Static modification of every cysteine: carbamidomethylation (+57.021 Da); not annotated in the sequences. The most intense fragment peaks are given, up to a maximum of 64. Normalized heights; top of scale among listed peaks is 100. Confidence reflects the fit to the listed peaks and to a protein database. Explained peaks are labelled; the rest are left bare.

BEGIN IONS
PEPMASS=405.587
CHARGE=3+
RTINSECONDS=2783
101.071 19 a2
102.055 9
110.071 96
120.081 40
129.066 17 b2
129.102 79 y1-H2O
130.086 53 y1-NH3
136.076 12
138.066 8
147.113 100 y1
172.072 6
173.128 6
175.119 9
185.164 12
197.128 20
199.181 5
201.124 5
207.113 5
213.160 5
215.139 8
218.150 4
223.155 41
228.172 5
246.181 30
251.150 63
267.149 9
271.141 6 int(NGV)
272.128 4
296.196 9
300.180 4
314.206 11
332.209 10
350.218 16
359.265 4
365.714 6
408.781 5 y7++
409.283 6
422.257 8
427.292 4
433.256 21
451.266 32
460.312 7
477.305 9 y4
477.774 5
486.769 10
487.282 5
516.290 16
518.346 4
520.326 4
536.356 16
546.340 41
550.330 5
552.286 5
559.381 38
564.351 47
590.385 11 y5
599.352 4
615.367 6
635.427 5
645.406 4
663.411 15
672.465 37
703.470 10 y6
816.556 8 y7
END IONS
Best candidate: GANGVIIITTKK
Match probability: 95%
Other contenders: none in contention
Modifications: none
Calculated mass: 1213.7394 Da
Explained intensity: 28%
Backbone bonds with an ion: 6 of 11
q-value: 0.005
Precursor neutral mass: 1213.739 Da
Order not fixed by the main ion series: G1-A2, N3-V5, T9-K11
Probable second peptide in the scan: HLVTIVK, 2+, precursor 405.27. Ions: y2 246.18, b2 251.15, b3 350.22, y3 359.27, b4 451.27, y4 460.31, y5 559.38, b5 564.35, y6 672.47

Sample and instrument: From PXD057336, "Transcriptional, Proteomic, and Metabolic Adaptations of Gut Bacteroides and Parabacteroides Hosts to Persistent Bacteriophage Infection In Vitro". enzyme=trypsin. The measurements used Orbitrap Exploris 480 as the mass spectrometer and HCD for fragmentation.